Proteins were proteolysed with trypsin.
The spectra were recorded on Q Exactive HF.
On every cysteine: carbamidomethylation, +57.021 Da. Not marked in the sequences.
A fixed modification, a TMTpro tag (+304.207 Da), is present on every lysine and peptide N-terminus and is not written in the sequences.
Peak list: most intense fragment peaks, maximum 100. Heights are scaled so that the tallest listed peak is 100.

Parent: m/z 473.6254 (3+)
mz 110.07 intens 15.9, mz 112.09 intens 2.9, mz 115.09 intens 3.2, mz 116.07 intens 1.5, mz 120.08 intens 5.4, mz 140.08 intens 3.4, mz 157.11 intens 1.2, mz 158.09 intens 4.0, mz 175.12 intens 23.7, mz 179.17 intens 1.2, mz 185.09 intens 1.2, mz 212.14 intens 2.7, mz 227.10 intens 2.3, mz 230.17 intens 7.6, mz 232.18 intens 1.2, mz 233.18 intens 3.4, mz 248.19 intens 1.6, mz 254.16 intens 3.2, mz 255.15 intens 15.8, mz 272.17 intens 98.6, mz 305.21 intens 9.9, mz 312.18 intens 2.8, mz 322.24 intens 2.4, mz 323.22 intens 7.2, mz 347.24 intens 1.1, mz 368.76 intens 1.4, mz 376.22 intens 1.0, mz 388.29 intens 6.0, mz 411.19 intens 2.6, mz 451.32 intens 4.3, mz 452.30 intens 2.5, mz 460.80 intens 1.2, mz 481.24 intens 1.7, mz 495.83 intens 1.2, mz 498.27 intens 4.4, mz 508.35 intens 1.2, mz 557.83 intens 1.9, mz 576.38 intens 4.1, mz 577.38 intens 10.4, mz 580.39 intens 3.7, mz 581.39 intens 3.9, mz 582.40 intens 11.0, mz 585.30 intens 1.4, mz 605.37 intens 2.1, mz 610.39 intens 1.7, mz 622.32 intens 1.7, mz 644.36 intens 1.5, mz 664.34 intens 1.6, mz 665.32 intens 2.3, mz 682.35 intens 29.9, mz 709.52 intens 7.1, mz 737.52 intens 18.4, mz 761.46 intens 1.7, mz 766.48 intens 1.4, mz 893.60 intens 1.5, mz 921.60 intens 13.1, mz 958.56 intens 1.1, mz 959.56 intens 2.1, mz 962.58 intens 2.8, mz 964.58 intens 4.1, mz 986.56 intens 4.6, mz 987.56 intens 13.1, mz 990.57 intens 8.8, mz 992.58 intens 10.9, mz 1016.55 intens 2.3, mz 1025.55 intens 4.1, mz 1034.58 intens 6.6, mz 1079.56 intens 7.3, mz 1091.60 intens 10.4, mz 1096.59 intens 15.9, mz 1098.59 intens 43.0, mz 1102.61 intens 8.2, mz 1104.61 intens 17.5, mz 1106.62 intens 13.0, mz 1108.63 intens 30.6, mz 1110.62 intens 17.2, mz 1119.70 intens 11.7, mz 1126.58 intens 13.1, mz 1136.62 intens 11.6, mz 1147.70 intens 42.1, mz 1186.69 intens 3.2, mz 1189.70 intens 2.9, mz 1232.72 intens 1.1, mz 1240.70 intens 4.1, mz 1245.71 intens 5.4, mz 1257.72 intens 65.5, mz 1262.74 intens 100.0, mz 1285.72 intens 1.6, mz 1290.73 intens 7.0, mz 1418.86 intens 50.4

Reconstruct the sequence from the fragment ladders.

Precursor record: m/z 473.6254 | charge 3+ | neutral mass 1417.854 Da.

Beginning at water plus a proton (19.018), read the y ions from the C-terminus:
y1 175.12: +156.10 = R
y2 272.17: +97.05 = P
y4 498.27: +226.10 = tentatively E + P, order unknown
y5 585.30: +87.03 = S
y6 682.35: +97.05 = P
Difference between MH+ and the last y ion: 736.51 = K(+304.21) with the terminal +304.21

b series, N-terminal end first, starting from the mass of a proton (1.007):
b1 737.52: +736.51 = K(+304.21) with the terminal +304.21
b3 921.60: +184.08 = tentatively P + S, order unknown
b5 1147.70: +226.10 = tentatively E + P, order unknown
From the last b ion to the whole peptide (MH+ - H2O): 253.15 = tentatively P + R, order unknown

These singly charged ions give only part of the sequence: KPS[226.10 Da]PR.

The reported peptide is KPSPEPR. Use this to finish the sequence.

226.10: PE, 226.095 by calculation
Whole peptide: calculated 1417.854 Da, measured 1417.854.

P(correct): 0.98
Fragment assignments: R-NH3 immonium at 112.09, y1-H2O at 157.11, y1-NH3 at 158.09, y1 at 175.12, y2-H2O at 254.16, y2-NH3 at 255.15, y2 at 272.17, tag ion at 305.21, PSPE internal at 411.19, b3-H2O^2 at 452.30, y4-NH3 at 481.24, y4 at 498.27, y5 at 585.30, y6-H2O at 664.34, y6-NH3 at 665.32, y6 at 682.35, a1 at 709.52, b1 at 737.52, a3 at 893.60, b3 at 921.60, a5 at 1119.70, b5 at 1147.70, precursor at 1418.86